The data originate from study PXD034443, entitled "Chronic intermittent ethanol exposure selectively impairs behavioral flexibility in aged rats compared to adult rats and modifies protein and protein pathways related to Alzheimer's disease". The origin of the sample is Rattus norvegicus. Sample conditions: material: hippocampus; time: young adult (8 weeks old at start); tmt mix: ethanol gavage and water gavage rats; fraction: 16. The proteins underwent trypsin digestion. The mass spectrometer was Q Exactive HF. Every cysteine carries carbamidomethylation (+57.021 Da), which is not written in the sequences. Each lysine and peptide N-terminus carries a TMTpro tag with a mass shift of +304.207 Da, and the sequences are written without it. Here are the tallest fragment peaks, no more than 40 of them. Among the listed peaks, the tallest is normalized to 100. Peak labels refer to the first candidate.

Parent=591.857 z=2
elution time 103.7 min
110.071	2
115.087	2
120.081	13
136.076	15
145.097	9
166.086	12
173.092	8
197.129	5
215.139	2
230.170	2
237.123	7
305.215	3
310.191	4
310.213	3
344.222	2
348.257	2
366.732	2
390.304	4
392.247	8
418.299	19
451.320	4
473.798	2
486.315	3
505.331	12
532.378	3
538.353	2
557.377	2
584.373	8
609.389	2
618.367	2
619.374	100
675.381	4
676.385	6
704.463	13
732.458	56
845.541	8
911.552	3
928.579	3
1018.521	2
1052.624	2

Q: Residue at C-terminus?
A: Phenylalanine (F)

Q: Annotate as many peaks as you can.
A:
* 166.09 = y1 +F
* 237.12 = y2 +A
* 392.25 = b1 +S
* 505.33 = b2 +L
* 619.37 = b3 +N
* 732.46 = b4 +I
* 845.54 = b5 +L
* 928.58 = b6-H2O
* 704.46 = a4
* 145.10 = internal TA-CO
* 173.09 = internal TA
* 197.13 = internal LT-H2O
* 215.14 = internal LT
* 120.08 = imm. F
* 305.22 = whole tag

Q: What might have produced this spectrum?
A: SLNILTAF
How sure: near certain
Also possible: n/a

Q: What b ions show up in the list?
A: b1, b2, b3, b4 and b5.